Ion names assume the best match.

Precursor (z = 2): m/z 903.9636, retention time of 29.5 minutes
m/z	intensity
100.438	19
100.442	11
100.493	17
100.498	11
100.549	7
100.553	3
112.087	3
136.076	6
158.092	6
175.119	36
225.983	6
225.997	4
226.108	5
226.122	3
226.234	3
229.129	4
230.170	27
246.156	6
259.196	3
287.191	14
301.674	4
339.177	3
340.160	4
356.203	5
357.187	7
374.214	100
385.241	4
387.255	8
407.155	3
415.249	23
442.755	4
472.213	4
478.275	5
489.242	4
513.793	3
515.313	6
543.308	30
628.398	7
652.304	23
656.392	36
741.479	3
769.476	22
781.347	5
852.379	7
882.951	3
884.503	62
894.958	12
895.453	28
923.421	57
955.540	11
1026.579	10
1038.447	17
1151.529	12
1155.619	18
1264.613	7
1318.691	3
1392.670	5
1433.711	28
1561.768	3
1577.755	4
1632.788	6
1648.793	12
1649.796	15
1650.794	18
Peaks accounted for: 112.087 [imm R-NH3]; 136.076 [imm Y]; 158.092 [y(1)-NH3+]; 175.119 [y(1)+]; 229.129 [y(2)-NH3+]; 230.170 [intact tag]; 246.156 [y(2)+]; 259.196 [a(1)+]; 287.191 [b(1)+]; 356.203 [y(3)-H2O+]; 357.187 [y(3)-NH3+]; 374.214 [y(3)+]; 387.255 [a(2)+]; 407.155 [int. YDQ]; 415.249 [b(2)+]; 472.213 [y(4)-NH3+]; 489.242 [y(4)+]; 515.313 [a(3)+]; 543.308 [b(3)+]; 628.398 [a(4)+]; 652.304 [y(5)+]; 656.392 [b(4)+]; 741.479 [a(5)+]; 769.476 [b(5)+]; 781.347 [y(6)+]; 852.379 [y(7)+]; 884.503 [b(6)+]; 894.958 [parent-H2O++]; 895.453 [parent-NH3++]; 923.421 [y(8)+]; 955.540 [b(7)+]; 1026.579 [b(8)+]; 1038.447 [y(9)+]; 1151.529 [y(10)+]; 1155.619 [b(9)+]; 1264.613 [y(11)+]; 1318.691 [b(10)+]; 1392.670 [y(12)+]; 1433.711 [b(11)+]; 1561.768 [b(12)+]
Putative peptide: [TMT6plex]-GQQLIDAAEYDQAR
Reliability: 0.99
Not ruled out: -
Modified residues: a TMT 6/10/11-plex tag on the N-terminus | Molecular formula: C74[13C]4H124N21[15N]O27 | Theoretical neutral mass: 1805.9111 Da | Share of listed intensity explained: 80% | Cleavages seen: 13 of 13 | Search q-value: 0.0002 | Neutral mass: 1805.913 Da

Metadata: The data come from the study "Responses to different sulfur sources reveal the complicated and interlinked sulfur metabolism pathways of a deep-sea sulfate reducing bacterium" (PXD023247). The biological source of the sample is Oceanidesulfovibrio marinus. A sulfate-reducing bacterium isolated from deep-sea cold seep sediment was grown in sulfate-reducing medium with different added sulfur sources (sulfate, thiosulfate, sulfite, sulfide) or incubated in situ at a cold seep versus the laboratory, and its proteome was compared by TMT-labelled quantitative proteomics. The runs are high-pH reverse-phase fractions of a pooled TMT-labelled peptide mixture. Sample conditions: run type: fraction series; strain: CS1; material: cells. Proteins were proteolysed with trypsin. Acquired on Q Exactive Plus with HCD.